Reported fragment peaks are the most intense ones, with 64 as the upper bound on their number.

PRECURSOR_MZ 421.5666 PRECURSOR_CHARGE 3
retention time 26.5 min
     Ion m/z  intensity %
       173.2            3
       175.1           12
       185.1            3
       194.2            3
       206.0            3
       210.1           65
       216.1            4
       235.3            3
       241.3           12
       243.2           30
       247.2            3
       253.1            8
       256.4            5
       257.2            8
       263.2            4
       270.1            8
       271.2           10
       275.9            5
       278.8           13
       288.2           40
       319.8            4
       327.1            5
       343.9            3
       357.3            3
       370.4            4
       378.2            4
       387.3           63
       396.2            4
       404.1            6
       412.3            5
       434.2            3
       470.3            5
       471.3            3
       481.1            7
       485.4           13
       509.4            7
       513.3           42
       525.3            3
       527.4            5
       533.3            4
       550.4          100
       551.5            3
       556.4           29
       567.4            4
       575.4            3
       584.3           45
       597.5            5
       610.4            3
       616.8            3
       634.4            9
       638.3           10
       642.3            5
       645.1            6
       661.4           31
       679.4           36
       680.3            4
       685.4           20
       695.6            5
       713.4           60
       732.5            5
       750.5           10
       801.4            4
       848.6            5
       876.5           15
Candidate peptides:
1) LRGE[+57.0215]AEYVLR [likely]
2) [+57.0215]-LRGEAEYVLR [long shot]
Measured neutral mass: 1261.678 Da
Peaks accounted for for the leading candidate: 175.1 (y1), 271.2 (y2-NH3), 288.2 (y2), 357.3 (b6(2+)), 387.3 (y3), 485.4 (a4), 513.3 (b4), 550.4 (y4), 551.5 (y4 iso1), 556.4 (a5), 575.4 (y9(2+)), 584.3 (b5), 679.4 (y5), 680.3 (y5 iso1), 713.4 (b6), 732.5 (y6-H2O), 750.5 (y6), 876.5 (b7)

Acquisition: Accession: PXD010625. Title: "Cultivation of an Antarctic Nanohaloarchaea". Protein cleavage by trypsin. The instrument used was Orbitrap Fusion Lumos. The fragment scans are low resolution (about ±0.5 m/z).